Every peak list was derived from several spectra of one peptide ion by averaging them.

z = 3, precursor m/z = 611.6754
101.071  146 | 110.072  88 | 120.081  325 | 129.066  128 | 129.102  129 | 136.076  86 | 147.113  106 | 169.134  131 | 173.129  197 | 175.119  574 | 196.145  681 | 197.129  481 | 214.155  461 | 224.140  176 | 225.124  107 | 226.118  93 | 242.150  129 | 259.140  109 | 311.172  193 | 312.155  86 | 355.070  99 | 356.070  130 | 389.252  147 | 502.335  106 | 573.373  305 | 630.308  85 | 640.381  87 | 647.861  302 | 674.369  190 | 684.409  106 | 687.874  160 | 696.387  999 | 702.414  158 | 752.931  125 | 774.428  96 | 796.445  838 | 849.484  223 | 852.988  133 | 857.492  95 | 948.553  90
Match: QLSLAPQVVF(+47.98)EAILTR
Conf.: 0.99
Mods: trioxidation on F10; Calculated monoisotopic mass: 1832.0044 Da; Backbone bonds with an ion: 9 of 15; Order taken from the database: A5-F10, L14-T15
Labelled peaks: y12++ at 696.387, y14++ at 796.445, y1+ at 175.119, a2+ at 214.155, immonium F at 120.081, y5+ at 573.373, b3-H2O+ at 311.172, b2-H2O+ at 224.140, y12-NH3++ at 687.874, y6+ at 702.414, y3+ at 389.252, a1+ at 101.071, y15++ at 852.988, b2+ at 242.150, y13++ at 752.931, y2-NH3+ at 259.140, b2-NH3+ at 225.124, y4+ at 502.335, y6-H2O+ at 684.409, int. PQ at 226.118, b3-NH3+ at 312.155

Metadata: Sampled organism(s): Escherichia coli. Dissociation method: HCD.